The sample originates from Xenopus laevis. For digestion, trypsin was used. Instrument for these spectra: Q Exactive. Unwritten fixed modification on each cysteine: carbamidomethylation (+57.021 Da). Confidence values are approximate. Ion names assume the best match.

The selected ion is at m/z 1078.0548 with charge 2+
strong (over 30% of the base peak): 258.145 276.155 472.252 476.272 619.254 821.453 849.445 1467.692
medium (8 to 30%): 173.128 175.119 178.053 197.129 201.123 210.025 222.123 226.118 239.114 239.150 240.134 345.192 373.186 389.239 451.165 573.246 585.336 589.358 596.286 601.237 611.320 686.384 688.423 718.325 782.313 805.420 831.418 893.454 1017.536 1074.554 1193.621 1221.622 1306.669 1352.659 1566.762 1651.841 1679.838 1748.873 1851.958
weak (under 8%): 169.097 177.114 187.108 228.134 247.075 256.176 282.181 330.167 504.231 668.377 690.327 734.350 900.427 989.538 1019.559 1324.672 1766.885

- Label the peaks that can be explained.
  {"276.155": "y2", "389.239": "y3", "476.272": "y4", "589.358": "y5", "688.423": "y6", "1306.669": "y12", "256.176": "b2", "472.252": "b4", "585.336": "b5", "686.384": "b6", "849.445": "b7", "1017.536": "b9", "1074.554": "b10", "1221.622": "b11", "611.320": "b11^2", "1352.659": "b12", "1467.692": "b13", "734.350": "b13^2", "1566.762": "b14", "1679.838": "b15", "1766.885": "b16", "258.145": "y2-H2O", "239.150": "b2-NH3", "668.377": "b6-H2O", "831.418": "b15-H2O^2", "1748.873": "b16-H2O", "821.453": "a7", "989.538": "a9", "1324.672": "a12", "1651.841": "a15", "169.097": "int PA", "173.128": "int IS-CO", "201.123": "int IS", "226.118": "int PAG", "247.075": "int MD", "330.167": "int TDI", "373.186": "int PAGF", "451.165": "int GFMD", "504.231": "int PAGFM", "619.254": "int PAGFMD"}

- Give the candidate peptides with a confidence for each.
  {"VRTDITYPAGFMDVISIEK": "confident, 99%"}

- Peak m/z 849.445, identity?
  m/z 849.445: b7, the first 7 residues (VRTDITY), charge 1+.

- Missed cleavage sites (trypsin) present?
  Missed after R2; count 1.

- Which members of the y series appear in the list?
  y2, y3, y4, y5, y6 and y12.

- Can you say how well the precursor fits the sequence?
  The m/z should be 1078.0588 in theory, so the error is -3.7 ppm.